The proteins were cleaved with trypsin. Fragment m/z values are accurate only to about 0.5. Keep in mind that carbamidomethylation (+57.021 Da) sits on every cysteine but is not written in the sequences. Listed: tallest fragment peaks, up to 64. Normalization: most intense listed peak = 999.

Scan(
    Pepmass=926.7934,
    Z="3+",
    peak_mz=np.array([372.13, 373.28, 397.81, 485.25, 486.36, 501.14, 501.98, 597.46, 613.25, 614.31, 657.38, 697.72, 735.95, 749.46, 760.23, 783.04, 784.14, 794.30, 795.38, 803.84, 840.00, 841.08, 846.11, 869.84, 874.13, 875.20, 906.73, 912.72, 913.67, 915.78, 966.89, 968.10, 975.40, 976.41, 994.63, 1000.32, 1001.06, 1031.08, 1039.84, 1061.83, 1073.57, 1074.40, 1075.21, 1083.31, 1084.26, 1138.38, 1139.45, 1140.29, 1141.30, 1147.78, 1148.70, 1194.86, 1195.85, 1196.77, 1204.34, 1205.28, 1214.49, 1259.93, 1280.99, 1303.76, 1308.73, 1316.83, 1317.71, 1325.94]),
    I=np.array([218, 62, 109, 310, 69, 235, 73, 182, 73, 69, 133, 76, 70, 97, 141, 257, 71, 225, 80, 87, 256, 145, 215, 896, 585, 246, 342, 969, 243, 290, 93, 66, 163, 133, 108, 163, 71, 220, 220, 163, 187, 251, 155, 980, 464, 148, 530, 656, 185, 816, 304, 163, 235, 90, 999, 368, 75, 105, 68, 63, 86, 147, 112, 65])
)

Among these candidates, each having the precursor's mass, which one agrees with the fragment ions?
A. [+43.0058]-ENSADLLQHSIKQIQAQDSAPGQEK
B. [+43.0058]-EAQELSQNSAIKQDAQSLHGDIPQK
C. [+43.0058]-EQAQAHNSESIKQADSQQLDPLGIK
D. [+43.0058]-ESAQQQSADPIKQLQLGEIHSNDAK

Pick B, [+43.0058]-EAQELSQNSAIKQDAQSLHGDIPQK.

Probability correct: 85%
Peak labels: y4 at 485.25, y6 at 657.38, y7 at 794.30, y7^2 at 397.81, y9 at 994.63, y11^2 at 597.46, y12 at 1308.73, y14^2 at 783.04, y18^2 at 975.40, y19^2 at 1039.84, y20^2 at 1083.31, y21^2 at 1139.45, y21^3 at 760.23, y24^2 at 1303.76, y24^3 at 869.84, b4 at 501.14, b11 at 1214.49, b13^2 at 735.95, b19^2 at 1061.83, b21^2 at 1147.78, b24^2 at 1316.83, y3 or b3 at 372.13, y22^2 or b22^2 at 1204.34, y4 iso1 at 486.36, b4 iso1 at 501.98, y7 iso1 at 795.38